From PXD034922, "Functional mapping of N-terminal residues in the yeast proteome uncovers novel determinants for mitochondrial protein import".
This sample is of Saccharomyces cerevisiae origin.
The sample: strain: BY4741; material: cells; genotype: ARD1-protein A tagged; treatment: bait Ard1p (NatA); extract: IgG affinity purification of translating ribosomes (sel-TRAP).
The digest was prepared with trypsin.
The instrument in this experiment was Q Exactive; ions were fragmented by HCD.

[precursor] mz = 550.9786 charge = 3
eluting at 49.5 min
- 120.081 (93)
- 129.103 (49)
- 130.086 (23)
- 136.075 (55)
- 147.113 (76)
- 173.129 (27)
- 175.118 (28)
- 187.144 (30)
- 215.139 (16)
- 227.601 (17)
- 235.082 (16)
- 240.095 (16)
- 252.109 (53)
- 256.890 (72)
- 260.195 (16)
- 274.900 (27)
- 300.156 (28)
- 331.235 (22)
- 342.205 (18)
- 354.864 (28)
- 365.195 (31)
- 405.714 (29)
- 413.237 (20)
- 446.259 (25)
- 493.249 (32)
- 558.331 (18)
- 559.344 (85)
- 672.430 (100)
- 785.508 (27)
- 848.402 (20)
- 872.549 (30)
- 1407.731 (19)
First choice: NHIQQGTSLLLDALK
Chance of being right: 99%
Next best: -
PTMs: none | Chemical formula: C72H123N21O23 | Precursor mass error: +2.4 ppm | Share of listed intensity explained: 58% | Bond coverage: 11 of 14 | Peptide ends: one end was not made by the enzyme | Order not shown by the fragments: N1-H2, Q5-T7
Peak annotations: 129.10 [y(1)-H2O], 130.09 [y(1)-NH3], 147.11 [y(1)], 235.08 [b(2)-NH3], 252.11 [b(2)], 260.20 [y(2)], 300.16 [int(LDA)], 331.24 [y(3)], 342.21 [int(LLD)], 365.20 [b(3)], 413.24 [int(LLDA)], 446.26 [y(4)], 493.25 [b(4)], 559.34 [y(5)], 672.43 [y(6)], 785.51 [y(7)], 848.40 [b(8)-H2O], 872.55 [y(8)]